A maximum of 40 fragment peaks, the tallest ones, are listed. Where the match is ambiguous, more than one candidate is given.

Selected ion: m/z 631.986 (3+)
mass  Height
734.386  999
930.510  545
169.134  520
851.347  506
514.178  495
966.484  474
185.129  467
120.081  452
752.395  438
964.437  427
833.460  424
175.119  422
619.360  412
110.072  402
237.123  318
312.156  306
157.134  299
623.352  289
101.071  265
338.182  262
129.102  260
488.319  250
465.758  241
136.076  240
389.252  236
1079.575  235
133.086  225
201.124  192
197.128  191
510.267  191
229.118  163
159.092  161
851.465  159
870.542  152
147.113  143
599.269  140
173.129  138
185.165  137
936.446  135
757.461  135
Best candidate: SLHPN[+0.9840]GEDLPVDMVTLR
How sure: highly likely, 90%
Mods: deamidation on N5
Chemical formula: C81H132N22O28S
Theoretical neutral mass: 1892.9302 Da
Intensity explained: 58%
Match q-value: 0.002
Neutral mass: 1892.936 Da
Assigned peaks:
imm H 110.07
internal PV-CO 169.13
a2 173.13
y1 175.12
internal PV 197.13
b2 201.12
internal DL 229.12
internal PVD 312.16
b3 338.18
y3 389.25
y8 2+ 465.76
y4 488.32
internal PN[+0.9840]GED 514.18
y5 619.36
y6 734.39
y7 833.46
b8 851.35
y8 930.51
a9 936.45
b9 964.44

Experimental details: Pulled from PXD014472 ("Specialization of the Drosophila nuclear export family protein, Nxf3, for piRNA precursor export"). Species sampled: Drosophila melanogaster. Recorded for this sample: strain: w1118; material: ovary; genotype: wild type (control); time: 3-5 days old; treatment: Nxf3 immunoprecipitation; extract: anti-Nxf3 immunoprecipitate, on-bead trypsin digest. Digested with trypsin. Measured on Q Exactive HF (HCD).